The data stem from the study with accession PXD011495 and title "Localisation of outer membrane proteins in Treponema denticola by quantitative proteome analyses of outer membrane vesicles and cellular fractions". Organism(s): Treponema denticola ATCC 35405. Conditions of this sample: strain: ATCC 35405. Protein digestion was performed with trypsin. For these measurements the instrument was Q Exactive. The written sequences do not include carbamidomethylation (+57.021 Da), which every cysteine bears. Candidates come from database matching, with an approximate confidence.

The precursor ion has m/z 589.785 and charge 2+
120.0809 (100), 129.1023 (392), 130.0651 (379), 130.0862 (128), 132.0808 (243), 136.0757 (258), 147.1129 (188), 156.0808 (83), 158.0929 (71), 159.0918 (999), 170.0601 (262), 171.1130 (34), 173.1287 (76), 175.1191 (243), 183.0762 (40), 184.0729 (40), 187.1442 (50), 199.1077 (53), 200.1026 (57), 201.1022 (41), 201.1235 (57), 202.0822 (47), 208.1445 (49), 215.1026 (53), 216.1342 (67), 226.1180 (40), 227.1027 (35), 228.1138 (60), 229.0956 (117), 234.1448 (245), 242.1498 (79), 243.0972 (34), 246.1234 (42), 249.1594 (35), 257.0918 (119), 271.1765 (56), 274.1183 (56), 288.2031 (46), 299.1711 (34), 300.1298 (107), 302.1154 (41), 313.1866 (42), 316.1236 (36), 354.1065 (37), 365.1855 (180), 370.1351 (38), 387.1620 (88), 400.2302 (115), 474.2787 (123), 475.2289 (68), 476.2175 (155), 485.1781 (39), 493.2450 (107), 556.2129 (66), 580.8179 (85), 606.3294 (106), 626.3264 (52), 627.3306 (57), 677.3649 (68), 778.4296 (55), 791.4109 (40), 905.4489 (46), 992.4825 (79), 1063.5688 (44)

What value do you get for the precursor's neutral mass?
The neutral mass is 1177.555 Da, from (m/z − 1.00728) × 2.

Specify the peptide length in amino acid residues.
Length: 10 residues.

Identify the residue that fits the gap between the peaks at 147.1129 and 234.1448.
The step is 87.0319; serine (S) has residue mass 87.0320 and matches it.

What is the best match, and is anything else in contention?
WSNNALQMSK
Estimated probability: 0.99

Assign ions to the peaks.
129.1023 is y1-H2O; 130.0862 is y1-NH3; 147.1129 is y1; 159.0918 is Imm-W; 216.1342 is y2-H2O; 234.1448 is y2; 246.1234 is a2; 274.1183 is b2; 299.1711 is internal NAL; 300.1298 is internal NNA; 313.1866 is internal ALQ; 316.1236 is internal SNN; 365.1855 is y3; 387.1620 is internal SNNA; 475.2289 is y4-H2O; 476.2175 is y4-NH3; 485.1781 is b4-NH3; 493.2450 is y4; 556.2129 is b5-NH3; 606.3294 is y5; 677.3649 is y6; 791.4109 is y7; 905.4489 is y8; 992.4825 is y9

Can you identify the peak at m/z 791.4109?
The ion observed at m/z 791.4109 is y7. It represents the last 7 residues (NALQMSK), charge 1+.

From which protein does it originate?
Methionine--tRNA ligase (metG, Q73NT9), residues 211 to 220.

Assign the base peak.
The peak at m/z 159.0918 belongs to Imm-W, i.e. the immonium ion of tryptophan.

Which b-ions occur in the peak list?
b2.